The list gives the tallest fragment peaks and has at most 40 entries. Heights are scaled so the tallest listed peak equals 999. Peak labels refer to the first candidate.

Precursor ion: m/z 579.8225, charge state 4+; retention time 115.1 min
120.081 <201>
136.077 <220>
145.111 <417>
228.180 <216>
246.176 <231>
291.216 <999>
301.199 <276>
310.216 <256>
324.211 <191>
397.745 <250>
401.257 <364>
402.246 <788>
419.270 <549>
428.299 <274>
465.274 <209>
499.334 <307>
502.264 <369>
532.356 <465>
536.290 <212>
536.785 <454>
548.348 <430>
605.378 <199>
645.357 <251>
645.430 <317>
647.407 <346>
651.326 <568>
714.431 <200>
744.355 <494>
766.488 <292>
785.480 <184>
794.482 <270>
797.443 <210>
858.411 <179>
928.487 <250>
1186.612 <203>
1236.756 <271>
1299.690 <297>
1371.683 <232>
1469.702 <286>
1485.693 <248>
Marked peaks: 120.081 [imm. F] | 136.077 [imm. Y] | 145.111 [intact tag] | 291.216 [y1] | 324.211 [b3(2+)] | 397.745 [b4(2+)] | 402.246 [y2-17] | 419.270 [y2] | 532.356 [y3] | 536.785 [b6(2+)] | 548.348 [b2] | 645.430 [y4] | 647.407 [b3] | 651.326 [b8(2+)] | 744.355 [b10(2+)] | 766.488 [a4] | 794.482 [b4] | 1186.612 [b7] | 1469.702 [b10-18]
Candidates, best first:
* (itraq4)-MK(itraq4)VFYDNDADLALIQK(itraq4): high, 99%
PTMs: an iTRAQ 4-plex tag on the N-terminus, an iTRAQ 4-plex tag on K2 and an iTRAQ 4-plex tag on K16
Theoretical neutral mass: 2315.2561 Da
Mass error: +2.1 ppm
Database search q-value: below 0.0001
From protein: Ketol-acid reductoisomerase (NADP(+)) (ilvC, B5EP52)
Position in protein: 1-16
Taxon: Acidithiobacillus ferrooxidans

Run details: The sample was prepared from Acidithiobacillus ferrooxidans ATCC 53993. The sample: strain: ATCC 53993; material: cells; itraq mix: control (114), adapted to 100 mM CdSO4 (115), 60 min shock in 75 mM CdSO4 (116). Enzymatic digestion was performed using trypsin. The instrument in this experiment was TripleTOF 5600.